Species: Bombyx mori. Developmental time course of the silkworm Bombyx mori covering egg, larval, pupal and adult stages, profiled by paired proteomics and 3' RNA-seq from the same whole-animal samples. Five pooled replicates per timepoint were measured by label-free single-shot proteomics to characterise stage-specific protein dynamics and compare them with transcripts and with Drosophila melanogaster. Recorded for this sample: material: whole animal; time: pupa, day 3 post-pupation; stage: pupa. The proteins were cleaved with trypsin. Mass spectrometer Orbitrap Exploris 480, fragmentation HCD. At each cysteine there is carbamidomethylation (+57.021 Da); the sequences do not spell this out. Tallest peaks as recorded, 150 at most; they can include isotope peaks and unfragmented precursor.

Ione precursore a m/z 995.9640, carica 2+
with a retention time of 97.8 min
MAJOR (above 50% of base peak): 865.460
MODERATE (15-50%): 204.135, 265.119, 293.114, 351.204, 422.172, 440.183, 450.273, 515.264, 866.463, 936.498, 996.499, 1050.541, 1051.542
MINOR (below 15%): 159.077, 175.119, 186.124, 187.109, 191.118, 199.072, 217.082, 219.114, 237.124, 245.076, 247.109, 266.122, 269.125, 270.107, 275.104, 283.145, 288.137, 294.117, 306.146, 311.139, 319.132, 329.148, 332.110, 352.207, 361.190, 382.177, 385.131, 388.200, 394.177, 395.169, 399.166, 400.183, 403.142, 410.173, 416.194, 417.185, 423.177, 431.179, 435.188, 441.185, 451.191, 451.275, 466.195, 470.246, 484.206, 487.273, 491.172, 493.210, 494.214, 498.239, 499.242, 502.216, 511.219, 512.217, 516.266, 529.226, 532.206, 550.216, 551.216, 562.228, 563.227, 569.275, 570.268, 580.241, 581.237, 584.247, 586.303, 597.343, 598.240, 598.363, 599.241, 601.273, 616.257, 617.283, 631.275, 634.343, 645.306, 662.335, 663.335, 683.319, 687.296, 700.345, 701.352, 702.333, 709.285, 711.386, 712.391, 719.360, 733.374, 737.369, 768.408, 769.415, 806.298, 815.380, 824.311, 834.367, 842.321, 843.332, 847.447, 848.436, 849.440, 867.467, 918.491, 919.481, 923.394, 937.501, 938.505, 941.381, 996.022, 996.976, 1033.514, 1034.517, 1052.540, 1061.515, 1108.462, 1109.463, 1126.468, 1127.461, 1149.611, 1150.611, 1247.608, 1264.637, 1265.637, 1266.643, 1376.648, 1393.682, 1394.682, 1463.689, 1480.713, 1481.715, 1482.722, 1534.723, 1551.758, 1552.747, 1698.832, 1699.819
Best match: EYFASEDVNAPGNFVFGK - 99%
Mods: none | Molecular formula: C92H127N21O29 | Share of listed intensity explained: 78% | Cleavages seen: 15 of 17 | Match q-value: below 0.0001 | Species: Bombyx mori
Peak assignments:
y8: 865.460
b2: 293.114
a2: 265.119
y8 M+1: 866.463
y3: 351.204
b3-18: 422.172
y10: 1050.541
y9: 936.498
y2: 204.135
b3: 440.183
y4: 450.273
y10 M+1: 1051.542
int. PGNFV: 515.264
int. PGNF: 416.194
y14: 1480.713
y12: 1264.637
y9 M+1: 937.501
y14 M+1: 1481.715
b2-18: 275.104
b4-18: 493.210
int. SED: 332.110
int. PGN: 269.125
y5: 597.343
y12 M+1: 1265.637
y11: 1149.611
y8-17: 848.436
b5-18: 580.241
int. PGNFVF: 662.335
int. FA: 219.114
y15: 1551.758
y13: 1393.682
y11 M+1: 1150.611
b4: 511.219
b2 M+1: 294.117
y8 M+2: 867.467
b3-18 M+1: 423.177
y13 M+1: 1394.682
y7: 768.408
y3 M+1: 352.207
int. YF: 311.139
y10-17: 1033.514
int. YF-28: 283.145
a2 M+1: 266.122
b7: 842.321
int. FAS-18: 288.137
b10-18: 1108.462
int. FA-28: 191.118
int. FAS: 306.146
int. SE: 217.082
y2-18: 186.124
b3 M+1: 441.185
int. YFA: 382.177
int. DVNA: 400.183
b10: 1126.468
y6: 711.386
int. PGNFV M+1: 516.266
y8-17 M+1: 849.440
int. AS: 159.077
b10-18 M+1: 1109.463
b4-18 M+1: 494.214
y14 M+2: 1482.722
y14-17: 1463.689
b7-18: 824.311
int. SE-18: 199.072
int. DVN: 329.148
y4 M+1: 451.275
y10-17 M+1: 1034.517
int. PGNFVF M+1: 663.335
y10 M+2: 1052.540
y2-17: 187.109
int. SEDV: 431.179
y16: 1698.832
y12 M+2: 1266.643
y12-17: 1247.608
y7 M+1: 769.415
int. FASE: 435.188
b6-18: 709.285
y13-17: 1376.648
y15-17: 1534.723
y9 M+2: 938.505
int. ED: 245.076
int. NFV: 361.190
y6 M+1: 712.391